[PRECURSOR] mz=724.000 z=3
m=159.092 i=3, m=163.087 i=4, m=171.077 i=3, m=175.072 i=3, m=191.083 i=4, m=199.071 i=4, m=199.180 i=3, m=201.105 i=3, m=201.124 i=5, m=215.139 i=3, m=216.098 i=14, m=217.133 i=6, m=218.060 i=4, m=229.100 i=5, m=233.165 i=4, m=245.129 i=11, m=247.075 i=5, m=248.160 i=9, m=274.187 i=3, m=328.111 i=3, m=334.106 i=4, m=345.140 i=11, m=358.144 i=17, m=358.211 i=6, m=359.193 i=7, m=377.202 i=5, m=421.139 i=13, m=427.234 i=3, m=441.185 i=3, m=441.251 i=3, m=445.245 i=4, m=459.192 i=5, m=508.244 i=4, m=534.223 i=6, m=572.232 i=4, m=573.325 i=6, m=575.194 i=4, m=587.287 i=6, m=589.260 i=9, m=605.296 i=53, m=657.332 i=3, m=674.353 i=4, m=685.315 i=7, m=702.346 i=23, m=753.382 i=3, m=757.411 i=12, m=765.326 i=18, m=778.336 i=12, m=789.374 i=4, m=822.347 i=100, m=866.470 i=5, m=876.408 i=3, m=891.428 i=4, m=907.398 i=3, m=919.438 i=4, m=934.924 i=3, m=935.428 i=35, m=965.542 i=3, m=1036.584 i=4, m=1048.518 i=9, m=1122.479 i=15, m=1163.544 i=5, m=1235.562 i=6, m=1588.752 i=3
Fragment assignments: [(248.160, "y2"), (377.202, "y3"), (508.244, "y4"), (605.296, "y5"), (765.326, "y6"), (822.347, "y7"), (935.428, "y8"), (1048.518, "y9"), (1163.544, "y10"), (216.098, "b2"), (345.140, "b3"), (589.260, "b5"), (702.346, "b6"), (789.374, "b7"), (876.408, "b8"), (1122.479, "b10"), (1235.562, "b11"), (359.193, "y3-H2O"), (587.287, "y5-H2O"), (199.071, "b2-NH3"), (328.111, "b3-NH3"), (572.232, "b5-NH3"), (685.315, "b6-NH3"), (674.353, "a6"), (175.072, "internal SS"), (201.105, "internal PM-CO"), (201.124, "internal IS"), (217.133, "internal PF-CO"), (218.060, "internal GC[Carbamidomethyl]"), (229.100, "internal PM"), (245.129, "internal PF"), (247.075, "internal MD"), (334.106, "internal SMD"), (358.144, "internal PME"), (358.211, "internal PFI"), (421.139, "internal SSMD"), (445.245, "internal PFIS"), (459.192, "internal PMET")]
Peptide call: TNEPFISSMDLIGC[Carbamidomethyl]PMETK (confidence 99%)
Modified residues: carbamidomethylation on C14
Monoisotopic mass: 2168.9792 Da
Cleavages seen: 15 of 18
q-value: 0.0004
Precursor neutral mass: 2168.978 Da
Residues the ladder does not order: T1-N2, P4-F5, T18-K19

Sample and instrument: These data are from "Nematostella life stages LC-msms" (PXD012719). The biological source of the sample is Nematostella vectensis. Enzyme: trypsin. The mass spectrometer was Q Exactive. Where isotope peaks gave a fragment's charge, it was converted to its singly charged m/z.